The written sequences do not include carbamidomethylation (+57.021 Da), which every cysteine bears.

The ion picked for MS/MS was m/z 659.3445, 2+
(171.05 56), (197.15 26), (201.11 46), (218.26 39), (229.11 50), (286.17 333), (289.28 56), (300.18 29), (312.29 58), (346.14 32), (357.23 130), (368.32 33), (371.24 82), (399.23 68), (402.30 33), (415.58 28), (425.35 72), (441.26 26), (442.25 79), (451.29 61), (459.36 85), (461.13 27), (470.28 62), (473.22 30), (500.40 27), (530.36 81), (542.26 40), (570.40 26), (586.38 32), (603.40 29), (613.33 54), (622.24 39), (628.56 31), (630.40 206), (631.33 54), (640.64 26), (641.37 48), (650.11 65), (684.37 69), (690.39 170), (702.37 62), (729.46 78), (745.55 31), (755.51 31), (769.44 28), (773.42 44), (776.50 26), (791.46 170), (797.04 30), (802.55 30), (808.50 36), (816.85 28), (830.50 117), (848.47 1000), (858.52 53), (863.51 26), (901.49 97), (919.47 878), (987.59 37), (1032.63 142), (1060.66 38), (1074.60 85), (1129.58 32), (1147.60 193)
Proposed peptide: GLDLAGTCAGLAAK - almost certain
Modifications: only the fixed ones; Elemental formula: C55H96N16O19S; Monoisotopic mass: 1316.6758 Da; Precursor error: -1.1 ppm; Bond coverage: 11 of 13; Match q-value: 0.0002
Explained peaks:
mz,ion
218.26,y2
289.28,y3
402.30,y4
459.36,y5
530.36,y6
690.39,y7
791.46,y8
848.47,y9
919.47,y10
1032.63,y11
1147.60,y12
171.05,b2
286.17,b3
399.23,b4
470.28,b5
201.11,y2-17
441.26,y5-18
773.42,y8-18
830.50,y9-18
901.49,y10-18
1129.58,y12-18
371.24,a4

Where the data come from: Conditions of this sample: run type: fraction series; organism: Candidatus Nanohaloarchaeum antarcticus with Halorubrum lacusprofundi (enrichment co-culture); material: cells (whole cell protein extract); extract: SDS-PAGE gel slice, in-gel trypsin digest; fraction: gel slice below 52 kDa. The proteins underwent trypsin digestion. MS/MS acquired on Orbitrap Fusion Lumos. Expect fragment mass errors of up to 0.5 m/z.